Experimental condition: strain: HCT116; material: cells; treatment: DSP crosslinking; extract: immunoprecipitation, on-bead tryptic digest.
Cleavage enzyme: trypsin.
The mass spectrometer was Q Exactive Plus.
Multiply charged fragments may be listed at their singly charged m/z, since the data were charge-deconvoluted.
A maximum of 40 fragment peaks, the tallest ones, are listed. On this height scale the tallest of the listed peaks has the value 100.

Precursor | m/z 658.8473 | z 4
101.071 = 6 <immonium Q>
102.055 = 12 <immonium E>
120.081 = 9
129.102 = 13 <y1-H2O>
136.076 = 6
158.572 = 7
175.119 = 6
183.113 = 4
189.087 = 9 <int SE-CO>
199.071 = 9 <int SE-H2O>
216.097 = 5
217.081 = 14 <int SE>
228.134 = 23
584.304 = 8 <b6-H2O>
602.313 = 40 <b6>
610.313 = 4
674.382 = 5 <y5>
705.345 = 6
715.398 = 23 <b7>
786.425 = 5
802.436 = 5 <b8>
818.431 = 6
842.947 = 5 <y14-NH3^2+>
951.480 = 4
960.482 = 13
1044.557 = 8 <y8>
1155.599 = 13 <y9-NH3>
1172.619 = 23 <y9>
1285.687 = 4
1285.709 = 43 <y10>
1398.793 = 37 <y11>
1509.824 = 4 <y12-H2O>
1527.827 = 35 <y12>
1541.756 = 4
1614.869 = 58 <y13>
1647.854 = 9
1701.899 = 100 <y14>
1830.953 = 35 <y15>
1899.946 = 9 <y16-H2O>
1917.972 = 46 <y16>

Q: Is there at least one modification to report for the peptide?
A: Negative.

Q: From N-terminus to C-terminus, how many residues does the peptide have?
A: It has 23 residues.

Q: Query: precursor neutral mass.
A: First m/z − 1.00728, then × 4: 2631.360 Da.

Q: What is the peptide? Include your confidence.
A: ASKSEVLSESSELLQQELEELRK (0.99)

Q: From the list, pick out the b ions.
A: b6, b7 and b8.